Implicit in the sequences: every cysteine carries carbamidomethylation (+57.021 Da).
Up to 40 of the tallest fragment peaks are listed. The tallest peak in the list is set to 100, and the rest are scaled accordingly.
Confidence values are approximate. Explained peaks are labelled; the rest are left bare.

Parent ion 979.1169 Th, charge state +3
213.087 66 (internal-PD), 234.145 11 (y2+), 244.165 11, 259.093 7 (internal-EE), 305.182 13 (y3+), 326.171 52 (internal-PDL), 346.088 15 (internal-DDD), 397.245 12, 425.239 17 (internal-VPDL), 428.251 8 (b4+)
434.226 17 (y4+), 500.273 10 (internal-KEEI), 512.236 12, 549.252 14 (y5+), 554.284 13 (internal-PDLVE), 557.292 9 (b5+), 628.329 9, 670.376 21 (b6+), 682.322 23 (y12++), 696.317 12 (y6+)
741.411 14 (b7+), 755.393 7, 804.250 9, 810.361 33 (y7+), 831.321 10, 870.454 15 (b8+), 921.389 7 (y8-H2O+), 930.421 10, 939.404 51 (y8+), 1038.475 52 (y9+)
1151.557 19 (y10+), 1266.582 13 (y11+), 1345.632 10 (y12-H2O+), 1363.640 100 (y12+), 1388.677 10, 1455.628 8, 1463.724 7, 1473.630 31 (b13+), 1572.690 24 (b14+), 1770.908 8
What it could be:
* AVKEEIAEEEDDDVPDLVENFDEASK 99%
Calculated monoisotopic mass: 2934.3142 Da
Mass error: +5.0 ppm
Bonds covered: 17 of 25
Protein's organism: Dicentrarchus labrax
Precursor neutral mass: 2934.329 Da

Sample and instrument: This sample is of Dicentrarchus labrax origin. Sample conditions: material: liver; time: 85 days of feeding. Proteins were cut into peptides with trypsin. Spectrometer: Q Exactive.